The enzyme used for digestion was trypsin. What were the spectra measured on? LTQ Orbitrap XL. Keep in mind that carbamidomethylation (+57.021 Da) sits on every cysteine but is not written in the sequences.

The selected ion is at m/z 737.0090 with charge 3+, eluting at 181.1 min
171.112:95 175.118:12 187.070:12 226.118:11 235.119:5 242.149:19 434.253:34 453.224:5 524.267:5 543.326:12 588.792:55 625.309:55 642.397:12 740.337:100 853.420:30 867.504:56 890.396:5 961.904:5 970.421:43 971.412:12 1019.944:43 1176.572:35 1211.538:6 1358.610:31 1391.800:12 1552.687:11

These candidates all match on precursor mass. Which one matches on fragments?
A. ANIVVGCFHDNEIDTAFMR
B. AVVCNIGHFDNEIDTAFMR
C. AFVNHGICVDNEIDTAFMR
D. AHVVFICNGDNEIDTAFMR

Choose B, AVVCNIGHFDNEIDTAFMR. Series b and y, matched ions: 7 for A, 13 for B, 7 for C and 7 for D.

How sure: firm
Identified fragments: 171.112 [b2], 175.118 [y1], 453.224 [y3], 524.267 [y4], 625.309 [y5], 740.337 [y6], 853.420 [y7], 890.396 [y15(2+)], 961.904 [y16-NH3(2+)], 970.421 [y16(2+)], 1019.944 [y17(2+)], 1211.538 [y10], 1358.610 [y11], 1552.687 [y13]